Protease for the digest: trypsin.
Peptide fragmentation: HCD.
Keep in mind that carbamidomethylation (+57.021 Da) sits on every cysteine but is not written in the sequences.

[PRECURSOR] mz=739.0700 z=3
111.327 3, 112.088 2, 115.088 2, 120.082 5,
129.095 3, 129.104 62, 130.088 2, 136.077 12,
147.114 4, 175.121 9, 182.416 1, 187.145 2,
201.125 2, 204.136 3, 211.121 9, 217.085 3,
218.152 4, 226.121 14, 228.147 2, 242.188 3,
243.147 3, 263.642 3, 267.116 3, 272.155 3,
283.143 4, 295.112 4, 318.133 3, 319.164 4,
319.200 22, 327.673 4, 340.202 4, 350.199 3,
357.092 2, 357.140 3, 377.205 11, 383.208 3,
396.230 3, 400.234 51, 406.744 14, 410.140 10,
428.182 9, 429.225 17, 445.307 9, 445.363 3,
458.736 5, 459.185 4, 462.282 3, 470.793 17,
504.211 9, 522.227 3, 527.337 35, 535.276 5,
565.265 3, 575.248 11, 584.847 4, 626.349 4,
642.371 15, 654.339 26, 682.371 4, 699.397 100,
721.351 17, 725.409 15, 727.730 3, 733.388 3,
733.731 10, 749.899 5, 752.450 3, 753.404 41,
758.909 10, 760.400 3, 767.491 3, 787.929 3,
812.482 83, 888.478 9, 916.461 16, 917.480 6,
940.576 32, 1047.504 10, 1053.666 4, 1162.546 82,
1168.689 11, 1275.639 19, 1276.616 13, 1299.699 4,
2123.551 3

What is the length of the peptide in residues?
A total of 20 residues.

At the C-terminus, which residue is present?
Arginine (R)

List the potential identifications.
ARSNPQVYMDIKIGNKPAGR
ID confidence: very strong, 99%
Alternative assignments: none close

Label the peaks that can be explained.
112.088 (imm(R-NH3)) | 136.077 (imm(Y)) | 175.121 (y1) | 211.121 (b2-NH3) | 226.121 (internal PQ) | 228.147 (b2) | 242.188 (internal IK) | 243.147 (internal NK) | 263.642 (b5^2) | 267.116 (internal YM-CO) | 295.112 (internal YM) | 319.164 (b6-NH3^2) | 327.673 (b6^2) | 340.202 (internal NKP) | 350.199 (y7^2) | 377.205 (b7^2) | 383.208 (y4-NH3) | 400.234 (y4) | 406.744 (y8^2) | 410.140 (internal YMD) | 429.225 (b4) | 458.736 (b8^2) | 462.282 (y9-NH3^2) | 470.793 (y9^2) | 527.337 (y10^2) | 584.847 (y11^2) | 642.371 (y6) | 654.339 (b6) | 682.371 (y7-NH3) | 699.397 (y7) | 725.409 (a7) | 733.388 (parent-NH3^3) | 749.899 (b13-H2O^2) | 753.404 (b7) | 758.909 (b13^2) | 812.482 (y8) | 888.478 (a8) | 916.461 (b8) | 940.576 (y9) | 1047.504 (b9) | 1053.666 (y10) | 1162.546 (b10) | 1168.689 (y11) | 1275.639 (b11)

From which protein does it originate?
Peptidyl-prolyl cis-trans isomerase E (PPIE, Q9UNP9), residues 136 to 155.